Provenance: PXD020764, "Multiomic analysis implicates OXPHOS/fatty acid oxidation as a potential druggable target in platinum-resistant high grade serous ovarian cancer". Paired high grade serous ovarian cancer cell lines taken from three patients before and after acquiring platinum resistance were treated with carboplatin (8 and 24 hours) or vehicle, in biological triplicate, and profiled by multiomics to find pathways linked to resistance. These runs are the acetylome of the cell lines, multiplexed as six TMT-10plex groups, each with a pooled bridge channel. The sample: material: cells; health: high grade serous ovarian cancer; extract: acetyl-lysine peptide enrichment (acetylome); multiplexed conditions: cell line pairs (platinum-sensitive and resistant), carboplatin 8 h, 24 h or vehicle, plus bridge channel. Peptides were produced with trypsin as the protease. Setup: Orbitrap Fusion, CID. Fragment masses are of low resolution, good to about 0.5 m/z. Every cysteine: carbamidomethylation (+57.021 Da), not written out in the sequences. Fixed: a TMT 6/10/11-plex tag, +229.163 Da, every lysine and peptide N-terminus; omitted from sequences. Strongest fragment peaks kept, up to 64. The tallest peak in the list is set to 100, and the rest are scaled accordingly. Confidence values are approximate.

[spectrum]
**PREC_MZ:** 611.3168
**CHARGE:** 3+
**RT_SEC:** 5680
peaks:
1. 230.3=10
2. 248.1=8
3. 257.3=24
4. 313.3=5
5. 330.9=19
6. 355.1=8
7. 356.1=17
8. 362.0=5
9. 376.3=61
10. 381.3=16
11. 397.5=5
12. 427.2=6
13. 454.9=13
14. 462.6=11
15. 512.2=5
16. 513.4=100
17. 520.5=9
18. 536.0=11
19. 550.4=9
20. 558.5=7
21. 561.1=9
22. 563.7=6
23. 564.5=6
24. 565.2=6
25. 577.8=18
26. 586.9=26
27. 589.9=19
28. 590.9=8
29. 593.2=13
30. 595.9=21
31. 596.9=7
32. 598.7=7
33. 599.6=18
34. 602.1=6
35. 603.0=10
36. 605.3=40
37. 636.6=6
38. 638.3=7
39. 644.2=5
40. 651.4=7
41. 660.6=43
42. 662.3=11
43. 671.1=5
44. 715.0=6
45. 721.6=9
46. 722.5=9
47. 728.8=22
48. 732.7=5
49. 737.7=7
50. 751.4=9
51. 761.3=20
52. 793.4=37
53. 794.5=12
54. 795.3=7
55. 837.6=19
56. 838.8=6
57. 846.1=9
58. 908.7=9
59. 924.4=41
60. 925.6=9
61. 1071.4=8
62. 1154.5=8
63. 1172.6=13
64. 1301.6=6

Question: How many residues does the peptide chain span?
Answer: Its length is 11 residues.

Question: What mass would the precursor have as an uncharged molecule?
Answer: 1830.929 Da = 3 × (m/z − 1.00728).

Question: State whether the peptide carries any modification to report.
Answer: None.

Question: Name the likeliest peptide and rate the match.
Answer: AMETMMFTFHK (99%)

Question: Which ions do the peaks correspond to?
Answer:
ion	m/z
y1	376.3
y2	513.4
y2++	257.3
y3++	330.9
y4	761.3
y4++	381.3
y5	908.7
y5++	454.9
y6++	520.5
y8++	636.6
b4	662.3
b5	793.4
b5++	397.5
b6	924.4
b6++	462.6
b7	1071.4
b8	1172.6
b8++	586.9
b10++	728.8
b8-H2O	1154.5
b9-H2O	1301.6
b9-H2O++	651.4
b9++ or y3	660.6
parent-H2O+++	605.3
b5 isotope	794.5
b6 isotope	925.6

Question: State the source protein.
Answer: Protein S100-A10 (S100A10, P60903), residues 8 to 18.

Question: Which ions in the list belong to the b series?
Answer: b4, b5, b6, b7, b8 and b10.

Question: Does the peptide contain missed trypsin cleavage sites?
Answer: It has none.